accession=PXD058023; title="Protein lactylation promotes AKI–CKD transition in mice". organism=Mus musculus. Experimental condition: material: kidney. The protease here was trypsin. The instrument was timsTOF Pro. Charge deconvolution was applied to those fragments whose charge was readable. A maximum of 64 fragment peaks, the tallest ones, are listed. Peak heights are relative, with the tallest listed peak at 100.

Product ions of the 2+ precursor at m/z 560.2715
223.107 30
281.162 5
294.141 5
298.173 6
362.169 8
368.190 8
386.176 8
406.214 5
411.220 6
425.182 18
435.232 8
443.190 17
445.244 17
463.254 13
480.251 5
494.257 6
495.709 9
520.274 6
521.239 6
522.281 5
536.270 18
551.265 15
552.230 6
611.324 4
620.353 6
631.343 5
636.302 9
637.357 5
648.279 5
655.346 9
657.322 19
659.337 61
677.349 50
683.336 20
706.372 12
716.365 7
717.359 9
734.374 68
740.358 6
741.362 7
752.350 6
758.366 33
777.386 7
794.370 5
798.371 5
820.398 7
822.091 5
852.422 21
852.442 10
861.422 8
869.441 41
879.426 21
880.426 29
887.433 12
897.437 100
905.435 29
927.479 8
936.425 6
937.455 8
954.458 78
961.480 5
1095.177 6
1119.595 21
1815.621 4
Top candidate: DVFTK(+86.04)GYGF
ID confidence: 90%
Lower-ranked matches: n/a
Formula: C54H74N10O16 | Backbone bonds with an ion: 7 of 8 | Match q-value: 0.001 | From protein: Non-selective voltage-gated ion channel VDAC1 (Vdac1, Q60932) | Residues: 29-37 | Protein's organism: Mus musculus | Precursor neutral mass: 1118.528 Da | Peptide ends: one end was not made by the enzyme
Matched peaks:
223.107 30 y2
281.162 5 n/a
294.141 5 n/a
298.173 6 n/a
362.169 8 b3
368.190 8 n/a
386.176 8 y3
406.214 5 n/a
411.220 6 n/a
425.182 18 y4-H2O
435.232 8 n/a
443.190 17 y4
445.244 17 int(FTK(+86.04)-H2O)
463.254 13 int(FTK(+86.04))
480.251 5 n/a
494.257 6 n/a
495.709 9 n/a
520.274 6 int(FTK(+86.04)G)
521.239 6 n/a
522.281 5 n/a
536.270 18 int(TK(+86.04)GY)
551.265 15 precursor-H2O^2
552.230 6 n/a
611.324 4 n/a
620.353 6 n/a
631.343 5 n/a
636.302 9 n/a
637.357 5 n/a
648.279 5 n/a
655.346 9 n/a
657.322 19 y5
659.337 61 b5-H2O
677.349 50 b5
683.336 20 n/a
706.372 12 a6
716.365 7 b6-H2O
717.359 9 b6-NH3
734.374 68 b6
740.358 6 y6-H2O
741.362 7 n/a
752.350 6 n/a
758.366 33 y6
777.386 7 n/a
794.370 5 n/a
798.371 5 n/a
820.398 7 n/a
822.091 5 n/a
852.422 21 n/a
852.442 10 n/a
861.422 8 n/a
869.441 41 a7
879.426 21 b7-H2O
880.426 29 b7-NH3
887.433 12 y7-H2O
897.437 100 b7
905.435 29 y7
927.479 8 n/a
936.425 6 n/a
937.455 8 n/a
954.458 78 b8
961.480 5 n/a
1095.177 6 n/a
1119.595 21 n/a
1815.621 4 n/a